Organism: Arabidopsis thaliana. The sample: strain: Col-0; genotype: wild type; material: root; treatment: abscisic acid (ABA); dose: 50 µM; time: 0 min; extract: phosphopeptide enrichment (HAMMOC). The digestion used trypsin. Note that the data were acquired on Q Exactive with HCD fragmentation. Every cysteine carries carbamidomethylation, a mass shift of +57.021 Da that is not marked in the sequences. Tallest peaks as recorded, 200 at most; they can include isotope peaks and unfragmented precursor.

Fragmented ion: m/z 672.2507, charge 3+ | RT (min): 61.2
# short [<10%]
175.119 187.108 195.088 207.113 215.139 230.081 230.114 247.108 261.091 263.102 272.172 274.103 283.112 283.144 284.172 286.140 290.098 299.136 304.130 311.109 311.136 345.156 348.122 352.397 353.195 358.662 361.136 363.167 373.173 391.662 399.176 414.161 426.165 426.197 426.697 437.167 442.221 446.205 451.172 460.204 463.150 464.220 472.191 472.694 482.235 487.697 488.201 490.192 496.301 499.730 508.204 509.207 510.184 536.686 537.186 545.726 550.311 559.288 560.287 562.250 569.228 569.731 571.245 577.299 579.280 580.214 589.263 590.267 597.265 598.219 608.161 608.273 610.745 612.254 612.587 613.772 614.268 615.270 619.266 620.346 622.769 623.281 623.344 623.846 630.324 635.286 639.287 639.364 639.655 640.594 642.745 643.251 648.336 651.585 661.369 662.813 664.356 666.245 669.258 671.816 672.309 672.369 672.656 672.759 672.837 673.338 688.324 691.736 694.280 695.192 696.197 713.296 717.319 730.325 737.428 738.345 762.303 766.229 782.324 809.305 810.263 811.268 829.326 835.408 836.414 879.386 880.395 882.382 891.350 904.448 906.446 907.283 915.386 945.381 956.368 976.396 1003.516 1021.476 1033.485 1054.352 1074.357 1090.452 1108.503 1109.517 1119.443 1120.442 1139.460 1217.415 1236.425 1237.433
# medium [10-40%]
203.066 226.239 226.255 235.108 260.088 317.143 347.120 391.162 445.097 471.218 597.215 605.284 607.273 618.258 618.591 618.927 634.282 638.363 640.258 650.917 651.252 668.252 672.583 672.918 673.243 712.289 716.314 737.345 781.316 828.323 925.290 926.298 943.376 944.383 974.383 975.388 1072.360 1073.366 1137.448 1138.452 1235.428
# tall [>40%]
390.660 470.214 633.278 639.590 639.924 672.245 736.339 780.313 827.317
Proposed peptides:
* HGGFAYM(ox)YFDDDES(ph)HK 0.99
Mods: oxidation on M7 and phosphorylation on S14 | Calculated mass: 2013.7241 Da | Precursor error: +3.1 ppm | Intensity explained: 61% | Bond coverage: 11 of 15 | Species: Arabidopsis thaliana | Measured neutral mass: 2013.730 Da
Labelled peaks: 195.088 is b2, 207.113 is int. AY-CO, 235.108 is int. AY, 263.102 is int. FD, 283.112 is int. YM(ox)-CO, 284.172 is y2, 299.136 is y5-H3PO4^2, 311.109 is int. YM(ox), 317.143 is b6^2, 353.195 is y3-H3PO4, 390.660 is b7^2, 391.162 is b7^2 M+1, 391.662 is b7^2 M+2, 399.176 is b4, 414.161 is y7-H3PO4^2, 426.165 is int. YFD, 442.221 is a5, 451.172 is y3, 463.150 is y7^2, 470.214 is b5, 471.218 is b5 M+1, 472.191 is b8^2, 472.694 is b8^2 M+1, 482.235 is y4-H3PO4, 487.697 is y8-H3PO4^2, 488.201 is y8-H3PO4^2 M+1, 536.686 is y8^2, 537.186 is y8^2 M+1, 545.726 is b9^2, 569.228 is y9-H3PO4^2, 569.731 is y9-H3PO4^2 M+1, 580.214 is y4, 597.265 is y5-H3PO4, 605.284 is a6, 615.270 is b6-H2O, 633.278 is b6, 634.282 is b6 M+1, 635.286 is b6 M+2, 639.590 is prec-H3PO4^3, 639.924 is prec-H3PO4^3 M+1, 640.258 is prec-H3PO4^3 M+2, 640.594 is prec-H3PO4^3 M+3, 642.745 is y10-H3PO4^2, 643.251 is y10-H3PO4^2 M+1, 650.917 is prec-CH4SO^3, 651.252 is prec-CH4SO^3 M+1, 651.585 is prec-CH4SO^3 M+2, 666.245 is prec-H2O^3, 672.245 is prec^3, 672.583 is prec^3 M+1, 691.736 is y10^2, 712.289 is y6-H3PO4, 713.296 is y6-H3PO4 M+1, 716.314 is b7-CH4SO, 717.319 is b7-CH4SO M+1, 762.303 is b7-H2O, 780.313 is b7, 781.316 is b7 M+1, 782.324 is b7 M+2, 810.263 is y6, 811.268 is y6 M+1, 827.317 is y7-H3PO4, 828.323 is y7-H3PO4 M+1, 829.326 is y7-H3PO4 M+2, 907.283 is y7-H2O, 915.386 is a8, 925.290 is y7, 926.298 is y7 M+1, 943.376 is b8, 944.383 is b8 M+1, 945.381 is b8 M+2, 974.383 is y8-H3PO4, 975.388 is y8-H3PO4 M+1, 976.396 is y8-H3PO4 M+2, 1054.352 is y8-H2O, 1072.360 is y8, 1073.366 is y8 M+1, 1090.452 is b9, 1137.448 is y9-H3PO4, 1138.452 is y9-H3PO4 M+1, 1139.460 is y9-H3PO4 M+2, 1217.415 is y9-H2O, 1235.428 is y9, 1236.425 is y9 M+1, 1237.433 is y9 M+2